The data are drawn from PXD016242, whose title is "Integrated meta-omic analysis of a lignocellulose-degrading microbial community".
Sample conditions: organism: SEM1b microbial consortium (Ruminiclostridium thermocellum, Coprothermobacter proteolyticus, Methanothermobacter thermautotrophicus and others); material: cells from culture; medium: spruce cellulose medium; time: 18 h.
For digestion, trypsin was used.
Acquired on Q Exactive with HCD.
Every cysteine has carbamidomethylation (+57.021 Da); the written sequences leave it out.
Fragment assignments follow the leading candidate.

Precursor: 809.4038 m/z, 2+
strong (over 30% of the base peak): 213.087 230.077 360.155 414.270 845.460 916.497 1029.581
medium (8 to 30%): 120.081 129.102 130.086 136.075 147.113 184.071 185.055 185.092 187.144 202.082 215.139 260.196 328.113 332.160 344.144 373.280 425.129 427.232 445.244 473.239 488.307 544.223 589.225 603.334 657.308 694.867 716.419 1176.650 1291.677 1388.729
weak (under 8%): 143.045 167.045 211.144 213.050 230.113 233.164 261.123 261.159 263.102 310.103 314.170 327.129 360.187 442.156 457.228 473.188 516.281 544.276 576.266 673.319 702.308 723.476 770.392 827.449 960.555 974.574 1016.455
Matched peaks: y1 +K 147.113 | y2 +L 260.196 | y3 +L 373.280 | y4 +D 488.307 | y5 +D 603.334 | y6 +L 716.419 | y7 +E 845.460 | y8 +A 916.497 | y9 +L 1029.581 | y10 +F 1176.650 | y11 +D 1291.677 | y12 +P 1388.729 | y12++ 694.867 | b2 +ND 230.077 | b3 +P 327.129 | b4 +D 442.156 | b5 +F 589.225 | b6 +L 702.308 | y1-H2O 129.102 | y1-NH3 130.086 | y7-H2O 827.449 | b2-NH3 213.050 | b3-NH3 310.103 | b4-NH3 425.129 | a2 202.082 | int. DP-CO 185.092 | int. DP 213.087 | int. FL-CO 233.164 | int. FL 261.159 | int. DF 263.102 | int. LAE 314.170 | int. DPD 328.113 | int. LDD 344.144 | int. PDF 360.155 | int. LDDL 457.228 | int. ELDD 473.188 | int. PDFL 473.239 | int. PDFLA 544.276 | int. PDFLAE 673.319 | immonium F 120.081
Rank 1: NDPDFLAELDDLLK
Reliability: very strong
PTMs: none | Elemental formula: C72H112N16O26 | Calculated monoisotopic mass: 1616.7934 Da | Mass error: -0.2 ppm | Cleavages seen: 12 of 13 | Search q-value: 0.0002 | Measured neutral mass: 1616.793 Da